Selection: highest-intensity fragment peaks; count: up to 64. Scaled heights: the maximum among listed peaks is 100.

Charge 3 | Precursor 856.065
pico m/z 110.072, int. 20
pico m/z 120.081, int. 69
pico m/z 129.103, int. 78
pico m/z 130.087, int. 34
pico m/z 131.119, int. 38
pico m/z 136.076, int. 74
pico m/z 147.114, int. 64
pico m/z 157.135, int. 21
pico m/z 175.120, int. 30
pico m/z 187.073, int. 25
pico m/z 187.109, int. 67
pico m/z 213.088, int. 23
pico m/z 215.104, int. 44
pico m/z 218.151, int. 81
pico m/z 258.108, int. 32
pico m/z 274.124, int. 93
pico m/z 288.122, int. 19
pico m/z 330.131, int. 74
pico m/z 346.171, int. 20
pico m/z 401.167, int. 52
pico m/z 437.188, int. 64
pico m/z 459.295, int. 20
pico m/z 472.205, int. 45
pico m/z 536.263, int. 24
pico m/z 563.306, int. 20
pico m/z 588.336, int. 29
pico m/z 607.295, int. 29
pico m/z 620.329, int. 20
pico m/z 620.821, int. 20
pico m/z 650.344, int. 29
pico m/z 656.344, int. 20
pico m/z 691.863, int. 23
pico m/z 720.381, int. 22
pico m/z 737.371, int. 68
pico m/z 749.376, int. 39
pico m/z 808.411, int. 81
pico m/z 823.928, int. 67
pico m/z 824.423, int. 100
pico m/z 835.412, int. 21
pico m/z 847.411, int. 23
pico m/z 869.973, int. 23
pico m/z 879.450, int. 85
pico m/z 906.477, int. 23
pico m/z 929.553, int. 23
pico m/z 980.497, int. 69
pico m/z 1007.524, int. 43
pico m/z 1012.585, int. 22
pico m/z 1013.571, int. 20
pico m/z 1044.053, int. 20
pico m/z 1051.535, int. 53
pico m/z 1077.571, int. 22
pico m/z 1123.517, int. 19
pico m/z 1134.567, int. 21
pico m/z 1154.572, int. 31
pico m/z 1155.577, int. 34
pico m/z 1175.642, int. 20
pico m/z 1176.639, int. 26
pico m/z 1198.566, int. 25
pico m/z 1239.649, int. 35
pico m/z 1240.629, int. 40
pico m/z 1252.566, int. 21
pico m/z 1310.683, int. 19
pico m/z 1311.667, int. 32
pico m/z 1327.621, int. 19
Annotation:
mz,ion
147.114,y1
563.306,y5
650.344,y6
737.371,y7
808.411,y8
879.450,y9
980.497,y10
1051.535,y11
1198.566,y12
1327.621,y13
274.124,b2
437.188,b3
536.263,b4
607.295,b5
720.381,b6
835.412,b7
129.103,y1-H2O
130.087,y1-NH3
1134.567,y12-CH4SO
120.081,imm. F
136.076,imm. Y
Candidate: LC(+57.02)YVALDFEQEM(+15.99)ATAASSSSLEK
Est. probability: 99%
Mods: carbamidomethylation on C2 and oxidation on M12 | Backbone bonds with an ion: 16 of 22 | Measured neutral mass: 2565.173 Da

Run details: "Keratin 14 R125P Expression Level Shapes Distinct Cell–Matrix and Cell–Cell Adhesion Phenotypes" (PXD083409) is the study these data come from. Derived from Homo sapiens. Cleaved with trypsin. Instrument | Q Exactive HF.